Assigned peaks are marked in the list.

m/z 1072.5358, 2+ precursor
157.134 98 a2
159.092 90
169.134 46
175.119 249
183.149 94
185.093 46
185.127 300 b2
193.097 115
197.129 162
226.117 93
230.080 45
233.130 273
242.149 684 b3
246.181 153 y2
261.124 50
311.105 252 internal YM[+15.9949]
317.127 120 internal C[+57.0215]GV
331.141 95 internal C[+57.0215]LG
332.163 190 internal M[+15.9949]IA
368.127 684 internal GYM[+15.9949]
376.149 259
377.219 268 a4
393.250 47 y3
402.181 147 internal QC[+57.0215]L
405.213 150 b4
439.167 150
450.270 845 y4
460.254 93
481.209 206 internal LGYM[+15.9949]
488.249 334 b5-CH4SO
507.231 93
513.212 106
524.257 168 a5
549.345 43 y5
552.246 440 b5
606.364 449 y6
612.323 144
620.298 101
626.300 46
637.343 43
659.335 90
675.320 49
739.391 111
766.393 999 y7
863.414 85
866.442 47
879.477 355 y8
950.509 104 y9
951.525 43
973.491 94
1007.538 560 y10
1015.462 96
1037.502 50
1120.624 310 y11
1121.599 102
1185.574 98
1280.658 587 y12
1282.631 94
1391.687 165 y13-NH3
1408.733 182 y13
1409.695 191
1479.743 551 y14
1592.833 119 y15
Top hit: ALGYM[+15.9949]IAQC[+57.0215]LGAIC[+57.0215]GVGFVK, almost certain, 99%
Elemental formula: C95H154N24O26S3; Precursor error: -2.7 ppm; Matched intensity: 74%; Backbone bonds with an ion: 17 of 19; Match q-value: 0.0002; Precursor neutral mass: 2143.057 Da; Stretches of unproven order: A1-L2, V19-K20

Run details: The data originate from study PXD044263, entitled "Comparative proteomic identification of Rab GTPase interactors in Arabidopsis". The biological material was derived from Arabidopsis thaliana. Sample details: strain: Col-0; material: roots; treatment: naphthyl acetic acid; dose: 5 µM; time: 3 days after treatment (17 days growth); medium: 0.3x Murashige and Skoog, 1% sucrose, liquid; extract: anti-GFP co-immunoprecipitation of crosslinked microsomes. Peptides were produced with trypsin as the protease. Run on Q Exactive.